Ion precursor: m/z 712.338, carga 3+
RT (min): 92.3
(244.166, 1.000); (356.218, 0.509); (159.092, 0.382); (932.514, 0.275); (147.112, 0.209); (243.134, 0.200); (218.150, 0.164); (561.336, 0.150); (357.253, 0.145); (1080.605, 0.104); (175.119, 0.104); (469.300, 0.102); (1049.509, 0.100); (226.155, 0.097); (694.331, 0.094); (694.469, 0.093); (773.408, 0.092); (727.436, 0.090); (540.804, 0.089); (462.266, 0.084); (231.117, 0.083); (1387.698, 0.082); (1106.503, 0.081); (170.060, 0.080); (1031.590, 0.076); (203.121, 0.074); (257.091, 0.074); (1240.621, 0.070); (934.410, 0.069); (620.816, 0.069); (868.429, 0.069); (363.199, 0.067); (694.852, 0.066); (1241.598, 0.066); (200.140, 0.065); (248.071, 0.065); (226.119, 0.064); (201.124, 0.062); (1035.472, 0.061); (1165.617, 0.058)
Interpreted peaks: y1 +K at 147.112, y2 +A at 218.150, y12 at 1240.621, y12 2+ at 620.816, y13 +F at 1387.698, y2-H2O at 200.140, y2-NH3 at 201.124, W immonium at 159.092
Possible peptides:
1. WSSC[+57.0215]NIFSTQDH[+57.0215]AAAAIAK (outside chance)

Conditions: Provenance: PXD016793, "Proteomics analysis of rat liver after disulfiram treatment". The sample was obtained from Rattus norvegicus. Conditions of this sample: strain: Sprague-Dawley; material: liver; treatment: none (standard diet alone); dose: 0 mg/kg body weight; medium: standard diet; time: 12 weeks. The enzyme used for digestion was trypsin. The mass spectrometer used was Q Exactive, with HCD as the fragmentation method.